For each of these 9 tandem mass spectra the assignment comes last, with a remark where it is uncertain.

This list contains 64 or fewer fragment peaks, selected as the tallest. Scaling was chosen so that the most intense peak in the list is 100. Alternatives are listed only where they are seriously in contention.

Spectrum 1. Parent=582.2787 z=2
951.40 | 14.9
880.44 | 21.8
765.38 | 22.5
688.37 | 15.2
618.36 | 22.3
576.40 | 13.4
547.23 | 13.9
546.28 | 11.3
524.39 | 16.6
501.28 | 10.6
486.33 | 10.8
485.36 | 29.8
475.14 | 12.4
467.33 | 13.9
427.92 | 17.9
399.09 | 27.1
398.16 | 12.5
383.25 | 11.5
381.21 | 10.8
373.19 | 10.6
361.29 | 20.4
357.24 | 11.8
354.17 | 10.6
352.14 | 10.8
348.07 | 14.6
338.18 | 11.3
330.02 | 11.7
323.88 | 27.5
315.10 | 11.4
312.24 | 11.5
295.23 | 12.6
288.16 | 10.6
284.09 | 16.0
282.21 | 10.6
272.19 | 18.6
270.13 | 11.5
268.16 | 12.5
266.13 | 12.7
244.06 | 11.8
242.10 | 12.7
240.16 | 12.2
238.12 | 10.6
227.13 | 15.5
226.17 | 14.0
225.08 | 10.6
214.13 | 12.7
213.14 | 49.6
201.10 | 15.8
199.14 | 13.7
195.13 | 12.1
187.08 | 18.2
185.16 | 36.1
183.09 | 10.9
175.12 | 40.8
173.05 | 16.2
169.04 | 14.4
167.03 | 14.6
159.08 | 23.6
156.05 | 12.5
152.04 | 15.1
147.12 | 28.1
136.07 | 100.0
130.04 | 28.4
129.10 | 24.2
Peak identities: 129.10 y(1)-H2O | 130.04 y(1)-NH3 | 147.12 y(1) | 185.16 a(2) | 195.13 b(2)-H2O | 213.14 b(2) | 266.13 b(3)-H2O or y(2)-H2O | 284.09 y(2) or b(3) | 354.17 y(3)-NH3 | 381.21 b(4)-H2O | 383.25 y(6) 2+ | 399.09 b(4) | 765.38 y(6) | 880.44 y(7) or b(8) | 951.40 y(8)
Top hit: VLADINS(+79.97)SHK [55%]; VLADINSS(+79.97)HK [45%]
Positional isomers that this scan does not fully resolve.

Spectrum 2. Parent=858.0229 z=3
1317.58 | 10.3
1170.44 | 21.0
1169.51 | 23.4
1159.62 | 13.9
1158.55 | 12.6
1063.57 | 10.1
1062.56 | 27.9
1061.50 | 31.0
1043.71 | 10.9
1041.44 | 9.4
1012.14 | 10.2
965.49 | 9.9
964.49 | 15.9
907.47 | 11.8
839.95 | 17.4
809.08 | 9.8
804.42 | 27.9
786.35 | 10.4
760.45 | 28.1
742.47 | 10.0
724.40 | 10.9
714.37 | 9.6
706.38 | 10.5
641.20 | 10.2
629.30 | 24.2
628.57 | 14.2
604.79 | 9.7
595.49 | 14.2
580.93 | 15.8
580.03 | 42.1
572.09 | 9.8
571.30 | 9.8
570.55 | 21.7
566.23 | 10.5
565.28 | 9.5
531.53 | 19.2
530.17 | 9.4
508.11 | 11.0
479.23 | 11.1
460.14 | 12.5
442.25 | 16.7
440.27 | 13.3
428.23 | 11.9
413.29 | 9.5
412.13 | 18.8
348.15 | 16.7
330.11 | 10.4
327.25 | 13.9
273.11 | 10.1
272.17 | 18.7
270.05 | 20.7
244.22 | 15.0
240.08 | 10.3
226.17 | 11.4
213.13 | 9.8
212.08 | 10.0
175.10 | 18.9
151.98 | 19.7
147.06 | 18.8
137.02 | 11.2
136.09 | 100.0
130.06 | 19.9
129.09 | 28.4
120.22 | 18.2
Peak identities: none made
Top hit: unknown

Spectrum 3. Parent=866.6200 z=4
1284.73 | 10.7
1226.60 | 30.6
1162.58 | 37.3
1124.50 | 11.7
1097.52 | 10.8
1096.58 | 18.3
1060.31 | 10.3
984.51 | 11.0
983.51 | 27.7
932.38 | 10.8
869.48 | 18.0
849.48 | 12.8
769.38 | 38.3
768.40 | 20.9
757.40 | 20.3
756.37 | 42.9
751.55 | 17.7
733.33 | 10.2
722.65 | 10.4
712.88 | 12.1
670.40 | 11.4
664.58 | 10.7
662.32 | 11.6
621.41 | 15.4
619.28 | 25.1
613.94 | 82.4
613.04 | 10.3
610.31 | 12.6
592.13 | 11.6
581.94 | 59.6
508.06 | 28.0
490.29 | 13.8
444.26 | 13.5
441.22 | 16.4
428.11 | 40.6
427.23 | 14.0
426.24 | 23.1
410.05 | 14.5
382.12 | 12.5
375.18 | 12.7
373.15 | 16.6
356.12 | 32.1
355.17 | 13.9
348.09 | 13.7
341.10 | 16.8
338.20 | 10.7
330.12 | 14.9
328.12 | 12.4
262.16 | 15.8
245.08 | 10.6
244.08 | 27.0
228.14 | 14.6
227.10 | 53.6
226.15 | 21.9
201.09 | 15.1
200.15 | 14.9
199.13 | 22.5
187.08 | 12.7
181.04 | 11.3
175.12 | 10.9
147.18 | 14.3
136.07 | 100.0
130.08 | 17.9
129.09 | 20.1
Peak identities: 129.09 y(1)-H2O | 147.18 y(1) | 226.15 b(2)-H2O | 227.10 b(2)-NH3 | 244.08 b(2) | 262.16 y(2) | 355.17 b(3)-H2O | 356.12 b(3)-NH3 | 373.15 b(3) | 375.18 y(3) | 444.26 b(4) | 490.29 y(4) | 619.28 y(5) | 670.40 b(6) | 756.37 y(6) | 757.40 y(6) 13C | 769.38 b(7) | 849.48 y(15) 2+ | 869.48 y(7) | 983.51 y(8) | 1096.58 y(9) | 1097.52 y(9) 13C | 1226.60 y(21) 2+ | 1284.73 y(11)
Top hit: QDEAPEVDKHS(+79.97)GS(+79.97)PENLGESTLNIHEDLDK [80%]; QDEAPEVDKHSGS(+79.97)PENLGES(+79.97)TLNIHEDLDK [5%]
Positional isomers that this scan does not fully resolve.

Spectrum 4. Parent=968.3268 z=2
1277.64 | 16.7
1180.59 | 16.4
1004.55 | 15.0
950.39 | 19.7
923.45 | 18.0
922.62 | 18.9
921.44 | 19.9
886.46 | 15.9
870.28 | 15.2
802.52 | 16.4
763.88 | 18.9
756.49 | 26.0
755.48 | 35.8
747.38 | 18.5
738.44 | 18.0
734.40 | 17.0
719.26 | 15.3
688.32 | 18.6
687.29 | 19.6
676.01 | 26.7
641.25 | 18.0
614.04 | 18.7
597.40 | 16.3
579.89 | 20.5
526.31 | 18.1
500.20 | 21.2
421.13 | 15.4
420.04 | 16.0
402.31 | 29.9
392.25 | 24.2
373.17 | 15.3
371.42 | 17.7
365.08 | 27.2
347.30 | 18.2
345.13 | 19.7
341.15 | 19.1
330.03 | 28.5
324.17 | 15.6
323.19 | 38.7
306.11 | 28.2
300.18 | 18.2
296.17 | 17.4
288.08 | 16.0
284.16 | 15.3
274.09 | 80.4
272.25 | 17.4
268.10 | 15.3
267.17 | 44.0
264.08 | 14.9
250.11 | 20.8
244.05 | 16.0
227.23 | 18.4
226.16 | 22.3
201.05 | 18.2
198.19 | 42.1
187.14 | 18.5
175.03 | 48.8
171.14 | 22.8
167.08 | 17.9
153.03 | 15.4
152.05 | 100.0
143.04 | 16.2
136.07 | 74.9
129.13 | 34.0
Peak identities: 175.03 y(2)-H3PO4 | 198.19 b(2)-H3PO4 | 274.09 y(3)-H3PO4 | 296.17 b(2) | 345.13 y(4)-H3PO4 | 365.08 b(3)-H3PO4 | 402.31 y(5)-H3PO4 | 500.20 y(5) | 687.29 b(6)-H3PO4 | 886.46 y(9)-H3PO4
Top hit: S(+79.97)KS(+79.97)PPKS(+79.97)PEEEGAVS(+79.97)S [90%]; S(+79.97)KS(+79.97)PPKS(+79.97)PEEEGAVSS(+79.97) [10%]
Positional isomers that this scan does not fully resolve.
Mods: phosphorylation on S1, phosphorylation on S3, phosphorylation on S7 and phosphorylation on S15
Molecular formula: C67H114N18O40P4
Error: +0.0 ppm
Bond coverage: 2 of 15

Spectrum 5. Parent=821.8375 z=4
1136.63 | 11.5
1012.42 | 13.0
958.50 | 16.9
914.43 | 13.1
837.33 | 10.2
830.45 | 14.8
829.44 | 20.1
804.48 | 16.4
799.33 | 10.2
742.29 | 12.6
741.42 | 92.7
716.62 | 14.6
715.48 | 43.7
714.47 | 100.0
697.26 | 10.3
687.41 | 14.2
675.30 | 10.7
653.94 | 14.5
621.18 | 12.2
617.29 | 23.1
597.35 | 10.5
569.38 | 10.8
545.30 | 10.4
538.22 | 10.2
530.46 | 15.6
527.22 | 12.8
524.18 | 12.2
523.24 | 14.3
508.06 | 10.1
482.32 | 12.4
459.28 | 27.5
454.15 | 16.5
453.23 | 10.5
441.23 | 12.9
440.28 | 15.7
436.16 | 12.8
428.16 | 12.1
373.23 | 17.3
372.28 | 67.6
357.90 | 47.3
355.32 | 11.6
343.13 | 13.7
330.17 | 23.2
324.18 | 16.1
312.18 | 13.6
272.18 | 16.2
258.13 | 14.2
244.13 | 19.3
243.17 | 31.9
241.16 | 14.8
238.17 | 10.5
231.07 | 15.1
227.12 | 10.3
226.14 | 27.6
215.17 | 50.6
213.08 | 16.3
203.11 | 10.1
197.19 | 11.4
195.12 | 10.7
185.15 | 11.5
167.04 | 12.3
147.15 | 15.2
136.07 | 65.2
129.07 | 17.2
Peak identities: none made
Top hit: unknown

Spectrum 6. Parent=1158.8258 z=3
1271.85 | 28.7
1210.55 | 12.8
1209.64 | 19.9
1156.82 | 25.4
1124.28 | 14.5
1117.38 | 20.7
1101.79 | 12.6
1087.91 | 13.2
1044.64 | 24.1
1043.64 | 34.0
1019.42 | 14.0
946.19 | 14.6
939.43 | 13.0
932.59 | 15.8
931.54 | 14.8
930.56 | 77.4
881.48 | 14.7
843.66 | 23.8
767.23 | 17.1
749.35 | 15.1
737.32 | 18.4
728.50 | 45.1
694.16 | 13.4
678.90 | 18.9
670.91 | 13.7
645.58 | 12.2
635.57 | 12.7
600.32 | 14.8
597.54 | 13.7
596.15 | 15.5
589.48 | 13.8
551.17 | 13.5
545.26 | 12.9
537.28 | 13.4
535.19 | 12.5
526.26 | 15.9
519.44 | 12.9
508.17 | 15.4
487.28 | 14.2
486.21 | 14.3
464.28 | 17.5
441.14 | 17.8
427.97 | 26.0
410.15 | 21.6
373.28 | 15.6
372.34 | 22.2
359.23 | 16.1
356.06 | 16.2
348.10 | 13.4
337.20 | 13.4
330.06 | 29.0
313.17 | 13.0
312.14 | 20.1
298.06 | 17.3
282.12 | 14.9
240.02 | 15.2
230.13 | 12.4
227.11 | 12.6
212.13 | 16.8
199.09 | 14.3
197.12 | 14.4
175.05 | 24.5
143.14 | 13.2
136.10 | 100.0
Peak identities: none made
Top hit: unknown

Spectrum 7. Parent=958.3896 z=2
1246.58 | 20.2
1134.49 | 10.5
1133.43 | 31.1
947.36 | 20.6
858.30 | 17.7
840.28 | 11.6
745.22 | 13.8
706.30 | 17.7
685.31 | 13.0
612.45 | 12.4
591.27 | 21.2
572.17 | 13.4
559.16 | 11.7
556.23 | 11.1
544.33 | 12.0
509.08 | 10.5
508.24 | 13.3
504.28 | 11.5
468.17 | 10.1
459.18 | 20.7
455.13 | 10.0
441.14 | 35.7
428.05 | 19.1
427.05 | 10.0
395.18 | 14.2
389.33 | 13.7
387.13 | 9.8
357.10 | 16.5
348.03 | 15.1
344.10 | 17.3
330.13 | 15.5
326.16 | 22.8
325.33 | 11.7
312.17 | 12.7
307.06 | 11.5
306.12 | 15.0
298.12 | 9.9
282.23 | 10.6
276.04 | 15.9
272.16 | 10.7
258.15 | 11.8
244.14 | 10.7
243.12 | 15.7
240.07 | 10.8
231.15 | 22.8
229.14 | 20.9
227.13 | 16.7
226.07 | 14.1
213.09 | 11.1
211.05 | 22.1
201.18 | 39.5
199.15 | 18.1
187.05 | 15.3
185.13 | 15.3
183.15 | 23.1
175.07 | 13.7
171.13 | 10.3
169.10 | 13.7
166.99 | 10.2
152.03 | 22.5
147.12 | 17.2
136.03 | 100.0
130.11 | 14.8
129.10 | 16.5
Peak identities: 129.10 y(1)-H2O | 147.12 y(1) | 201.18 a(2) | 211.05 b(2)-H2O | 229.14 b(2) | 258.15 y(2)-H2O | 276.04 y(2) | 326.16 b(3)-H2O | 344.10 b(3) | 389.33 y(3) | 441.14 b(4)-H2O | 459.18 b(4) | 504.28 y(4) | 544.33 a(5) | 572.17 b(5) | 591.27 y(5) | 685.31 b(6) | 706.30 y(6) | 947.36 y(9)-H3PO4 | 1133.43 y(11)-H3PO4 | 1134.49 y(11)-H3PO4 13C | 1246.58 y(12)-H3PO4
Top hit: EVDDILGEGS(+79.97)DDSDIEK [98%]
Mods: phosphorylation on S10
Molecular formula: C74H119N18O39P
Error: +1.4 ppm
Bond coverage: 11 of 16

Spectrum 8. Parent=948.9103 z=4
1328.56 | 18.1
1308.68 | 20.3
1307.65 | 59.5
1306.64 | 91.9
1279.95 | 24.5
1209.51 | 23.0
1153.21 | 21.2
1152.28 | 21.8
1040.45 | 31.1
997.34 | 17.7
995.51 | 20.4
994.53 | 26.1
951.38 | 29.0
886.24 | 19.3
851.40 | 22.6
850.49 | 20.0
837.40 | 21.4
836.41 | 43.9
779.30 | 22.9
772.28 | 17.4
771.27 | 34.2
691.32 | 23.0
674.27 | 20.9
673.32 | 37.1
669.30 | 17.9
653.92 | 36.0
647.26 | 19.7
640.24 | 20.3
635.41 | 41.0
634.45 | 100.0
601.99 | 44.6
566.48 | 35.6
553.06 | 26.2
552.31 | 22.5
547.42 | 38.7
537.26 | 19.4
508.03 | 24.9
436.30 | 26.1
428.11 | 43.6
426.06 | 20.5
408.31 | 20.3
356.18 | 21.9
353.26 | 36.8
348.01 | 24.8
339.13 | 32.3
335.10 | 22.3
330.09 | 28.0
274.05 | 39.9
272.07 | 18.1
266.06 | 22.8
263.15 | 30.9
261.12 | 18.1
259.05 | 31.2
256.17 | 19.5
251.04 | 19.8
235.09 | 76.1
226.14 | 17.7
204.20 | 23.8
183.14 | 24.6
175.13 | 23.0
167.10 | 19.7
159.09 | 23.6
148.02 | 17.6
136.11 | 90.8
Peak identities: none made
Top hit: no confident match

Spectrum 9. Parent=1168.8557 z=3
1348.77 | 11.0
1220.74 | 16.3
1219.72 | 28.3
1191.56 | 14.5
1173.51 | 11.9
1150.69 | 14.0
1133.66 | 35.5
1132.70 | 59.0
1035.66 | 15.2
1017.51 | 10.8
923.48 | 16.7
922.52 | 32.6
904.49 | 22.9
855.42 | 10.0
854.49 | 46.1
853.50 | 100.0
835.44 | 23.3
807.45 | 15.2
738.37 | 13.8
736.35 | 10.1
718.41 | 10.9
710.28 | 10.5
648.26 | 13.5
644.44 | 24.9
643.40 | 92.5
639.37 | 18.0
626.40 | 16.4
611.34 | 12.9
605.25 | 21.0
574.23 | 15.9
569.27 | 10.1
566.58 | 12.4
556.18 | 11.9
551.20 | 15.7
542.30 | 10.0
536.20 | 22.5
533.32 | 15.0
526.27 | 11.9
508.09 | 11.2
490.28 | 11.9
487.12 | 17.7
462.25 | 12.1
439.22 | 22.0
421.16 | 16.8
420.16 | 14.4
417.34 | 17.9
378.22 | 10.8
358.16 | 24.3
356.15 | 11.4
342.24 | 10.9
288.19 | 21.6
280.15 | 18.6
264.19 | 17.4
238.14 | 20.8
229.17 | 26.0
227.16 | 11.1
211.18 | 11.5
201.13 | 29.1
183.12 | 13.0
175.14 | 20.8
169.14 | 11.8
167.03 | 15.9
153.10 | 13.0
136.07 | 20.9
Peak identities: none made
Top hit: no confident match

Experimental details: The sample was prepared from Mus musculus. Source instrument: Orbitrap Fusion Lumos. Fragment masses are of low resolution, good to about 0.5 m/z.